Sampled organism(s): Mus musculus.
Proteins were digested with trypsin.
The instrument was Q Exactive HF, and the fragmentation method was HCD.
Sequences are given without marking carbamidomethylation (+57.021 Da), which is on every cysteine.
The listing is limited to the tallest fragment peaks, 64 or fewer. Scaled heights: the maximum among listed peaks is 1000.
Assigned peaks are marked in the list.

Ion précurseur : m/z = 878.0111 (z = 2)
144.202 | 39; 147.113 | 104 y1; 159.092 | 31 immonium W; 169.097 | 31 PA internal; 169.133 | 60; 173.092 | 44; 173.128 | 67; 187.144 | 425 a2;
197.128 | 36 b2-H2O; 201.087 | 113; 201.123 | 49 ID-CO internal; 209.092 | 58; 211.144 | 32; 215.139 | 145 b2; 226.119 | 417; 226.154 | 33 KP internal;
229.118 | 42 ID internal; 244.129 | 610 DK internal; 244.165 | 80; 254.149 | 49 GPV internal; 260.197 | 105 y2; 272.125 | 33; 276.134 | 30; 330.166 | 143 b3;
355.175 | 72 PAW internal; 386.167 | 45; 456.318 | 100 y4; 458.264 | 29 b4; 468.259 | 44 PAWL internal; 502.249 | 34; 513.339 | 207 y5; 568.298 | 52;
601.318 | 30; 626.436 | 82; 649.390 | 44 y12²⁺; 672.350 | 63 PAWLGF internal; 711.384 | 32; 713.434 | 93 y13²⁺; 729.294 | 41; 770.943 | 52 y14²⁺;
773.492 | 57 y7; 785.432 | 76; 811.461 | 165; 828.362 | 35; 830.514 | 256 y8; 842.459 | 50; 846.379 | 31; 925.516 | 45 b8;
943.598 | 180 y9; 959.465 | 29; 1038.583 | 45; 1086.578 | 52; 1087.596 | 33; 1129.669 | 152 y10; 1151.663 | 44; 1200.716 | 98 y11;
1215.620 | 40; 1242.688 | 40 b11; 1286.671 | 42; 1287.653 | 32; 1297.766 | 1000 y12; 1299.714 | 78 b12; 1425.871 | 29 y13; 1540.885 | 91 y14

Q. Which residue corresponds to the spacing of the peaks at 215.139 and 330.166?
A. Here the gap is 115.027, a match for aspartate (D) with its residue mass of 115.027.

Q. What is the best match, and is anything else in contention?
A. TIDKPAWLGFLGPVIK, probability 0.99

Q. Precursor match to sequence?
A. Calculated m/z 878.0138 implies an error of -3.1 ppm.

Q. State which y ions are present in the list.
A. y1, y2, y4, y5, y7, y8, y9, y10, y11, y12, y13 and y14.

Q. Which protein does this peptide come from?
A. Ceruloplasmin (Cp, Q61147), residues 83 to 98.

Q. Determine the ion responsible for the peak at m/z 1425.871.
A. The peak at m/z 1425.871 belongs to y13, i.e. the last 13 residues (KPAWLGFLGPVIK), charge 1+.